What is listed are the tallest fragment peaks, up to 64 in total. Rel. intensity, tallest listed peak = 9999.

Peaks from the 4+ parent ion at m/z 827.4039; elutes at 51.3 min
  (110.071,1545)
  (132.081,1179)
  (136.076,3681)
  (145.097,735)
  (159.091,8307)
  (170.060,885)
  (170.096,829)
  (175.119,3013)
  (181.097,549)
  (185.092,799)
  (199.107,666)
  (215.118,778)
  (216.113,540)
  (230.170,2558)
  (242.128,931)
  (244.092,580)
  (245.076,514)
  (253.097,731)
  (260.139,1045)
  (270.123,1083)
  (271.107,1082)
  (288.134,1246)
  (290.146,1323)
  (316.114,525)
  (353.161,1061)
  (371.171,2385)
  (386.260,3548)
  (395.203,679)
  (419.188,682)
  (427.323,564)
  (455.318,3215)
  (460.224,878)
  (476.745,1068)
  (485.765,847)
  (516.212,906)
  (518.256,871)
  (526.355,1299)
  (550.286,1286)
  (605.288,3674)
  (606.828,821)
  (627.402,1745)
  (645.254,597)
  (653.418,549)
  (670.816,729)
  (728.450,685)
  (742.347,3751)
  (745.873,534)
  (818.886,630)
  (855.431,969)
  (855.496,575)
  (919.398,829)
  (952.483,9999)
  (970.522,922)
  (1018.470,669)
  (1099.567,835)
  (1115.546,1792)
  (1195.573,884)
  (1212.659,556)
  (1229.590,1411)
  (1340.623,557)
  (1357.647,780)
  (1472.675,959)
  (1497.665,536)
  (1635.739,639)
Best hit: WTTAPK[TMT6plex]PTMADELYDQNYPIHSVEDR
Confidence in the match: 99%
Mods: a TMT 6/10/11-plex tag on K6; Chemical formula: C144[13C]4H221N36[15N]O47S; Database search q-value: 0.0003; Observed mass: 3305.586 Da; Stretches of unproven order: W1-T2, T3-L13
Fragment matches: [(110.071, "immonium H"), (136.076, "immonium Y"), (159.091, "immonium W"), (175.119, "y1"), (181.097, "int PT-H2O"), (199.107, "int PT"), (230.170, "intact tag"), (244.092, "int DQ"), (245.076, "int DE"), (260.139, "a2"), (270.123, "b2-H2O"), (288.134, "b2"), (290.146, "y2"), (316.114, "int ADE"), (371.171, "b3-H2O"), (419.188, "y3"), (427.323, "int PK[TMT6plex]-CO"), (455.318, "int PK[TMT6plex]"), (476.745, "y8++"), (516.212, "int PTMAD"), (518.256, "y4"), (526.355, "int APK[TMT6plex]"), (605.288, "y5"), (627.402, "int TAPK[TMT6plex]"), (645.254, "int PTMADE"), (653.418, "int PK[TMT6plex]PT"), (670.816, "y11-NH3++"), (742.347, "y6"), (855.431, "y7"), (855.496, "int PK[TMT6plex]PTMA"), (952.483, "y8"), (1115.546, "y9"), (1229.590, "y10"), (1340.623, "y11-NH3"), (1357.647, "y11"), (1472.675, "y12"), (1635.739, "y13")]

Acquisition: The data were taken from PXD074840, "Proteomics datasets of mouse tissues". Material from Mus musculus was analysed. The digest was prepared with trypsin. Fragment spectra were generated by HCD and measured on Orbitrap Exploris 240.